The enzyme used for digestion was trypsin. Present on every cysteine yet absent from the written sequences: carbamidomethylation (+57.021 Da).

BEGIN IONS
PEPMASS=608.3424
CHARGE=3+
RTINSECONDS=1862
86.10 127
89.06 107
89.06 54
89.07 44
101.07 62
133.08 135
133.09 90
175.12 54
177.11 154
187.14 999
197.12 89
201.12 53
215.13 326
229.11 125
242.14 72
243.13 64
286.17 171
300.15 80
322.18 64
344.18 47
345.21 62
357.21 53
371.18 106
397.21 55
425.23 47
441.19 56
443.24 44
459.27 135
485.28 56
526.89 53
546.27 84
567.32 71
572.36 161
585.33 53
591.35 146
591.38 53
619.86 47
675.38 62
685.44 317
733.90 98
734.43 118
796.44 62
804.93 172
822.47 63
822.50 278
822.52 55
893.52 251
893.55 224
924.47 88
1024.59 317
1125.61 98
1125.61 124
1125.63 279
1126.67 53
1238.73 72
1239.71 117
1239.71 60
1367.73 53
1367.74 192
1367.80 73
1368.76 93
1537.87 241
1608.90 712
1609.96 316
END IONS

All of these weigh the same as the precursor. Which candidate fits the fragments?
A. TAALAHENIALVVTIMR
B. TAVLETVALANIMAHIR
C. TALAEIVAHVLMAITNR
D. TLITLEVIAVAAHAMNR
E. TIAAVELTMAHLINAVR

Answer: E (TIAAVELTMAHLINAVR). b and y ions with a match: 3 for A, 1 for B, 7 for C, 2 for D and 15 for E.

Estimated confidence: confident, 99%
Assignments: 86.10 Imm-L/I; 175.12 y1; 286.17 b3; 344.18 ELT internal; 357.21 b4; 441.19 TMAH internal; 459.27 y4; 567.32 b6-18; 572.36 y5; 585.33 b6; 619.86 y11(2+); 675.38 y12-18(2+); 685.44 y6; 733.90 y13(2+); 796.44 y15-17(2+); 822.50 y7; 893.52 y8; 1024.59 y9; 1125.61 y10; 1238.73 y11; 1367.74 y12; 1537.87 y14; 1608.90 y15